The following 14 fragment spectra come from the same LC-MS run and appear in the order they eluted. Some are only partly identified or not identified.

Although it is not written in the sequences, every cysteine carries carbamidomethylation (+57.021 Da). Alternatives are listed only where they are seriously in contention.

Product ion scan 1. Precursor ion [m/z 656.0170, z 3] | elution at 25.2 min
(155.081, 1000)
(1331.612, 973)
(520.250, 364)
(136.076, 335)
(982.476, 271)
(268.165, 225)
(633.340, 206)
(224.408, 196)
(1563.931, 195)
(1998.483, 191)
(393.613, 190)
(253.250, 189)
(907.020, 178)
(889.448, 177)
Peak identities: 982.476 y8+, 155.081 b2+ +GP, 268.165 b3+ +L, 136.076 imm. Y
Candidate: GPLIVNQYVQHNQTQAR, 60%

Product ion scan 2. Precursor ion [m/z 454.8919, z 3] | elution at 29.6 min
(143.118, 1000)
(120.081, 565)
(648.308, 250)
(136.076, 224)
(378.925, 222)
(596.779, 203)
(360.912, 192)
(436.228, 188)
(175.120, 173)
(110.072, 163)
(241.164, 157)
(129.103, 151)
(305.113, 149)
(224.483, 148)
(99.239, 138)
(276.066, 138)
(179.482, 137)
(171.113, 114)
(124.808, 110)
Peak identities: 175.120 y1+ +R, 436.228 y3+ +NF, 648.308 y5+ +PD, 596.779 y9++, 171.113 b2+ +GL, 143.118 a2+, 276.066 internal-DC, 120.081 imm. F
Candidate: GLDCLRPDNFR, 90%
Modified residues: only the fixed ones
Bond coverage: 4 of 10

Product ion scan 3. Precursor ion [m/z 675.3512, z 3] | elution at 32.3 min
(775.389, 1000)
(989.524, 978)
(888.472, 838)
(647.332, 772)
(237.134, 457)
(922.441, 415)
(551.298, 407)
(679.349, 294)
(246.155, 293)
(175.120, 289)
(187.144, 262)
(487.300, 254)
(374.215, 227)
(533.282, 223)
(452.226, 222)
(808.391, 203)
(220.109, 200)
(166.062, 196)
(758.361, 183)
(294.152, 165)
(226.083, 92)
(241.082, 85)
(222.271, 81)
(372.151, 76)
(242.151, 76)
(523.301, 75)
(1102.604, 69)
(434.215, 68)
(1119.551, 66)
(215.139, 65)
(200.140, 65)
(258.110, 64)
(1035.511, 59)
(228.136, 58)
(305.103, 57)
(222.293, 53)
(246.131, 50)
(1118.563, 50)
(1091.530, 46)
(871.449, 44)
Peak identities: 175.120 y1+ +R, 246.155 y2+ +A, 374.215 y3+ +Q, 487.300 y4+ +L, 647.332 y5+ +C, 775.389 y6+ +Q, 888.472 y7+ +L, 989.524 y8+ +T, 1102.604 y9+ +L, 237.134 b2+ +VH, 294.152 b3+ +G, 452.226 b5+ +GT, 551.298 b6+ +V, 679.349 b7+ +Q, 808.391 b8+ +E, 922.441 b9+ +N, 1035.511 b10+ +L, 758.361 y6-NH3+, 871.449 y7-NH3+, 434.215 b5-H2O+, 533.282 b6-H2O+, 1118.563 b11-H2O+, 1119.551 b11-NH3+, 523.301 a6+, 187.144 internal-LT-CO, 200.140 internal-VQ-CO, 215.139 internal-LT, 228.136 internal-VQ, 242.151 internal-LQ, 258.110 internal-QE, 372.151 internal-QEN
Candidate: VHGGTVQENLTLQCLQAR, 99%
Modified residues: only the fixed ones
Bond coverage: 15 of 17

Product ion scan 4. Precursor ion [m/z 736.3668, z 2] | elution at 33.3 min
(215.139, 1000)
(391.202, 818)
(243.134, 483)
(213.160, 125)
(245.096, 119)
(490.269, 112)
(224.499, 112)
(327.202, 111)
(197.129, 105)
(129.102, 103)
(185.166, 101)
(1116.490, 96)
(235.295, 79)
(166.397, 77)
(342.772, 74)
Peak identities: 391.202 y3+ +PM[Oxidation]K, 490.269 y4+ +V, 1116.490 y10+, 243.134 b2+ +EI, 129.102 y1-H2O+, 327.202 y3-CH4SO+, 215.139 a2+, 197.129 internal-VP, 245.096 internal-PM[Oxidation]
Candidate: EILSTGYAM[Oxidation]VPM[Oxidation]K, 90%
Modified residues: oxidation on M9 and oxidation on M12
Bond coverage: 4 of 12

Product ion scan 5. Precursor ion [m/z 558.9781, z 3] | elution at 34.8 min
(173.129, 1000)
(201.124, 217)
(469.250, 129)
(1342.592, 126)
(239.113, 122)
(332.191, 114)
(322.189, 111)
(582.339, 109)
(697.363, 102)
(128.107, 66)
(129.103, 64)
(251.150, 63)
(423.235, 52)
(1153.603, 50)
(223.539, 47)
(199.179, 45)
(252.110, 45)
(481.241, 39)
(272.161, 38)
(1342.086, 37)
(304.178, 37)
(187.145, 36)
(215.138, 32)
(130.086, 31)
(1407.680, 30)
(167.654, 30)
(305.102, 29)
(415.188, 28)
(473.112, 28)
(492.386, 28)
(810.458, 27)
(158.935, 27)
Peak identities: 332.191 y3+ +NAK, 469.250 y4+ +H, 582.339 y5+ +I, 697.363 y6+ +D, 810.458 y7+ +I, 1153.603 y10+ +TLE, 201.124 b2+ +SI, 272.161 b3+ +A, 129.103 y1-H2O+, 130.086 y1-NH3+, 173.129 a2+, 187.145 internal-TL-CO, 215.138 internal-TL, 239.113 internal-HT, 251.150 internal-LH, 252.110 internal-HN, 322.189 internal-ALH, 423.235 internal-ALHT, 481.241 internal-HTLE
Candidate: SIALHTLEIDIHNAK, 99%
Modified residues: none
Bond coverage: 8 of 14

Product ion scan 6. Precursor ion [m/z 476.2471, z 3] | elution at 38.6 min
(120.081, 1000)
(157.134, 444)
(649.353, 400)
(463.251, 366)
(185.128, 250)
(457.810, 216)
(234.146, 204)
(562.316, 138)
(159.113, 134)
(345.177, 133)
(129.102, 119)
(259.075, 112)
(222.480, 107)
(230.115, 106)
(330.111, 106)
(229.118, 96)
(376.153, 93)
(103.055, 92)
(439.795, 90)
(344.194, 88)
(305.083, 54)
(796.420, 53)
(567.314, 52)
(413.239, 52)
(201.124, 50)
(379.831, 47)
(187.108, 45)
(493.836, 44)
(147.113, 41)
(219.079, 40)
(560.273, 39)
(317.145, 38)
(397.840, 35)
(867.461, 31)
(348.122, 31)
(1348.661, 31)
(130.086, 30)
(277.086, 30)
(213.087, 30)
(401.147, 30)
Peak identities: 147.113 y1+ +K, 234.146 y2+ +S, 463.251 y4+ +TQ, 562.316 y5+ +V, 649.353 y6+ +S, 796.420 y7+ +F, 867.461 y8+ +A, 185.128 b2+ +AL, 413.239 b4+ +VE, 560.273 b5+ +M[Oxidation], 129.102 y1-H2O+, 130.086 y1-NH3+, 344.194 y3-H2O+, 345.177 y3-NH3+, 567.314 b6-CH4SO+, 157.134 a2+, 159.113 internal-SV-CO, 187.108 internal-SV, 201.124 internal-VT, 219.079 internal-M[Oxidation]A, 229.118 internal-VE, 230.115 internal-TQ, 259.075 internal-EM[Oxidation]-H2O, 277.086 internal-EM[Oxidation], 317.145 internal-TQS, 330.111 internal-EM[Oxidation]A-H2O, 348.122 internal-EM[Oxidation]A, 376.153 internal-VEM[Oxidation], 120.081 imm. F
Candidate: ALVEM[Oxidation]AFSVTQSK, 99%
Modified residues: oxidation on M5
Bond coverage: 9 of 12

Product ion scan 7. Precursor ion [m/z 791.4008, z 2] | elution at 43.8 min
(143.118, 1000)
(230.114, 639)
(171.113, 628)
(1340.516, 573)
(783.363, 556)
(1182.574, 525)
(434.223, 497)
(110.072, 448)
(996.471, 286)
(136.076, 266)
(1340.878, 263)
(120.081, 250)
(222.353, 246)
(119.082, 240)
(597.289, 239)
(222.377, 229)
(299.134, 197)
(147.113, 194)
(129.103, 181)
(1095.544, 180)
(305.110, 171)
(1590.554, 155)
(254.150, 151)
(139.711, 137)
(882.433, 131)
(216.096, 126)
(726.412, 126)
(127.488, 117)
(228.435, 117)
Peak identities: 147.113 y1+ +K, 434.223 y4+ +TAD, 597.289 y5+ +Y, 783.363 y6+ +W, 882.433 y7+ +V, 996.471 y8+ +N, 1095.544 y9+ +V, 1182.574 y10+ +S, 171.113 b2+ +GI, 129.103 y1-H2O+, 254.150 b3-H2O+, 143.118 a2+, 216.096 internal-QS, 230.114 internal-TQ, 136.076 imm. Y
Candidate: GITQSVNVWYTADK, 99%
Modified residues: none
Bond coverage: 9 of 13

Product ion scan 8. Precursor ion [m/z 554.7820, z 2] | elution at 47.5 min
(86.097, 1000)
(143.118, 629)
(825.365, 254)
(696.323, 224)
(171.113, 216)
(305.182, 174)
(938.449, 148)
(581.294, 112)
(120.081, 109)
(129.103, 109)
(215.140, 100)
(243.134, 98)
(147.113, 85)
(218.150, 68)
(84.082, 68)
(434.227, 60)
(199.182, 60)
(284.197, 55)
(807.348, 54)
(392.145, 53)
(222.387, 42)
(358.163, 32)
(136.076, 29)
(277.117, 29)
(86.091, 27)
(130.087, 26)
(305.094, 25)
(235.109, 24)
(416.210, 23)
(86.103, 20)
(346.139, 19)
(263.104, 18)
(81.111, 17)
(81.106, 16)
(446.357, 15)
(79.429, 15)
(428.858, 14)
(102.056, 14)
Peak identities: 147.113 y1+ +K, 218.150 y2+ +A, 305.182 y3+ +S, 434.227 y4+ +E, 581.294 y5+ +F, 696.323 y6+ +D, 825.365 y7+ +E, 938.449 y8+ +L, 171.113 b2+ +GL, 284.197 b3+ +L, 129.103 y1-H2O+, 130.087 y1-NH3+, 416.210 y4-H2O+, 807.348 y7-H2O+, 143.118 a2+, 215.140 internal-LE-CO, 235.109 internal-DF-CO, 243.134 internal-LE, 263.104 internal-DF, 277.117 internal-FE, 358.163 internal-LED, 392.145 internal-EDF, 84.082 imm. K-NH3, 86.097 imm. L/I, 102.056 imm. E, 120.081 imm. F
Candidate: GLLEDFESAK, 99%
Modified residues: none
Bond coverage: 8 of 9

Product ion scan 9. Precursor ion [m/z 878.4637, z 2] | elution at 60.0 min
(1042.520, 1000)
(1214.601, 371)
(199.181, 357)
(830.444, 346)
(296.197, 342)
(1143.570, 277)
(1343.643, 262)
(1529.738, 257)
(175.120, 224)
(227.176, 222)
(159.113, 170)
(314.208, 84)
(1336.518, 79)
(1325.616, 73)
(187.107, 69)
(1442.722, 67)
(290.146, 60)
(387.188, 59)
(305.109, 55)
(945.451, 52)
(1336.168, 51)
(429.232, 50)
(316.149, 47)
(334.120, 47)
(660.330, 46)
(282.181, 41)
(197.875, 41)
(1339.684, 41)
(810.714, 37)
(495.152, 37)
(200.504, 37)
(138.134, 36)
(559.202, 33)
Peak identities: 175.120 y1+ +R, 290.146 y2+ +D, 660.330 y5+ +QLE, 830.444 y7+ +GL, 1042.520 y9+ +PD, 1143.570 y10+ +T, 1214.601 y11+ +A, 1343.643 y12+ +E, 1442.722 y13+ +V, 1529.738 y14+ +S, 227.176 b2+ +IL, 314.208 b3+ +S, 296.197 b3-H2O+, 199.181 a2+, 159.113 internal-SV-CO, 187.107 internal-SV, 316.149 internal-SVE, 387.188 internal-SVEA, 429.232 internal-LSVE
Candidate: ILSVEATPDGLQLEDR, 99%
Modified residues: none
Bond coverage: 10 of 15

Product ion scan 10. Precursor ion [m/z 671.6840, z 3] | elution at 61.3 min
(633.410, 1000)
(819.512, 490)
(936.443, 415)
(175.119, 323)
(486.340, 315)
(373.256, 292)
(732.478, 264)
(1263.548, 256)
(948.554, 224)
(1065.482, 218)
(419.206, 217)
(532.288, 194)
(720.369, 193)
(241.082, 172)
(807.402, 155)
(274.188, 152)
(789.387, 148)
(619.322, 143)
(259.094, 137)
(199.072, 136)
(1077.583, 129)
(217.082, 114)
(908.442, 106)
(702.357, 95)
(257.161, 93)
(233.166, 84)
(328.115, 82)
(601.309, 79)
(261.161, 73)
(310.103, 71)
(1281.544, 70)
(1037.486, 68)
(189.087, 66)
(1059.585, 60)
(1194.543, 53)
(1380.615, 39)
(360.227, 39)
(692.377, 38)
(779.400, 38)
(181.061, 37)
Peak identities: 175.119 y1+ +R, 274.188 y2+ +V, 373.256 y3+ +V, 486.340 y4+ +L, 633.410 y5+ +F, 732.478 y6+ +V, 819.512 y7+ +S, 948.554 y8+ +E, 1077.583 y9+ +E, 419.206 b3+ +RFD, 532.288 b4+ +L, 619.322 b5+ +S, 720.369 b6+ +T, 807.402 b7+ +S, 936.443 b8+ +E, 1065.482 b9+ +E, 1194.543 b10+ +E, 1380.615 b12+ +SV, 257.161 y2-NH3+, 1059.585 y9-H2O+, 601.309 b5-H2O+, 702.357 b6-H2O+, 789.387 b7-H2O+, 1263.548 b11-H2O+, 692.377 a6+, 779.400 a7+, 908.442 a8+, 1037.486 a9+, 189.087 internal-ST, 199.072 internal-SE-H2O, 217.082 internal-SE, 233.166 internal-FL-CO, 241.082 internal-EE-H2O, 259.094 internal-EE, 261.161 internal-FL, 360.227 internal-VFL
Candidate: RFDLSTSEEESVFLVVR, 99%
Modified residues: none
Bond coverage: 14 of 16

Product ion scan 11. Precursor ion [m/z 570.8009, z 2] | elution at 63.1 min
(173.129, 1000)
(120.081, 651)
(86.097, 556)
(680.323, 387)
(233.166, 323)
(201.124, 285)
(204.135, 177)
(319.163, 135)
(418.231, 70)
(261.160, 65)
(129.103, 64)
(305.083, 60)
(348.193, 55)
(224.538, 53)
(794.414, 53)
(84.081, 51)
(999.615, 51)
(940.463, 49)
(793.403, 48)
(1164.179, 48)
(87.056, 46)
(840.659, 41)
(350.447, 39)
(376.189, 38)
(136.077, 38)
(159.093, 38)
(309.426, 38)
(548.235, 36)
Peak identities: 204.135 y2+ +GK, 319.163 y3+ +D, 418.231 y4+ +V, 680.323 y6+ +FD, 793.403 y7+ +I, 201.124 b2+ +SI, 348.193 b3+ +F, 129.103 y1-H2O+, 173.129 a2+, 233.166 internal-IF-CO, 261.160 internal-IF, 376.189 internal-IFD, 84.081 imm. K-NH3, 86.097 imm. L/I, 120.081 imm. F
Candidate: SIFIFDVDGK, 99%
Modified residues: none
Bond coverage: 6 of 9

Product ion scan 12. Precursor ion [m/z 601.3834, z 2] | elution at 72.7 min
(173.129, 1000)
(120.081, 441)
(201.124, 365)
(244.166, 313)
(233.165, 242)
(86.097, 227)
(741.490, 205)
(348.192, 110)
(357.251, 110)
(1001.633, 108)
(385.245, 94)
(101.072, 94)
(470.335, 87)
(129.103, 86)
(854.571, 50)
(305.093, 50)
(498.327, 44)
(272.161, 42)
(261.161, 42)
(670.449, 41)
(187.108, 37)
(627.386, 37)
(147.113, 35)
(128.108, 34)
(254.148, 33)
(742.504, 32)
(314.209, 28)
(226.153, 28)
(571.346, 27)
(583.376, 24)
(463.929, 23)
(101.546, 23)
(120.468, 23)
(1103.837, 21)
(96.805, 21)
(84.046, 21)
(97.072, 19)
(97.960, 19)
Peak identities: 147.113 y1+ +K, 244.166 y2+ +P, 357.251 y3+ +L, 470.335 y4+ +L, 670.449 y6+ +SL, 741.490 y7+ +A, 854.571 y8+ +I, 1001.633 y9+ +F, 201.124 b2+ +TV, 348.192 b3+ +F, 129.103 y1-H2O+, 226.153 y2-H2O+, 173.129 a2+, 233.165 internal-FI-CO, 254.148 internal-IAS-H2O, 261.161 internal-FI, 272.161 internal-IAS, 314.209 internal-SLL, 385.245 internal-IASL, 86.097 imm. L/I, 120.081 imm. F
Candidate: TVFIASLLLPK, 99%
Modified residues: none
Bond coverage: 8 of 10

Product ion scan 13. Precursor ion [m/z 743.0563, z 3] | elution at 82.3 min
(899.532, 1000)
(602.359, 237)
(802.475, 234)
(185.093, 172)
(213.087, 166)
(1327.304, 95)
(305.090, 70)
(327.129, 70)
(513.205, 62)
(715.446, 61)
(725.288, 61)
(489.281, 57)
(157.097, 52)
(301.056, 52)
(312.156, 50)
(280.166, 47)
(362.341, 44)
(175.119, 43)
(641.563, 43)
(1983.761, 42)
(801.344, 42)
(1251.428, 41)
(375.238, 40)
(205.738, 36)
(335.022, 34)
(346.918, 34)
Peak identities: 175.119 y1+ +R, 375.238 y3+ +VT, 489.281 y4+ +N, 602.359 y5+ +I, 715.446 y6+ +I, 802.475 y7+ +S, 899.532 y8+ +P, 157.097 internal-PS-CO, 185.093 internal-PS, 213.087 internal-PD, 312.156 internal-PDV, 327.129 internal-PND, 725.288 internal-PNDWPD
Candidate: IDYPNDWPDVIPSIINVTR, 90%
Modified residues: none
Bond coverage: 7 of 18

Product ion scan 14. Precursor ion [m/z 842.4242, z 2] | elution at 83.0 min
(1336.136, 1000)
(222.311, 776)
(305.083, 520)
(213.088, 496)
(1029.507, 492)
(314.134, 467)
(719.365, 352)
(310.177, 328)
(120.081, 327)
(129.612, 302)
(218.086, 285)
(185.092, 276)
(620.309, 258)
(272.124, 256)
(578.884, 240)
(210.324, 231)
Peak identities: 310.177 y2+ +YK, 620.309 y4+ +FY, 719.365 y5+ +V, 1029.507 y7+ +FY, 314.134 internal-PDT, 120.081 imm. F
Candidate: IDPDTLFYVFYYK, 90%
Modified residues: none
Bond coverage: 4 of 12

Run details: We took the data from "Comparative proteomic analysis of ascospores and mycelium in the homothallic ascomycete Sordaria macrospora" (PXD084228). The sample comes from Sordaria macrospora. The sample: genotype: wild type; medium: SWG medium. The peptides result from digestion with trypsin. Precursors were fragmented using HCD; instrument: Q Exactive HF.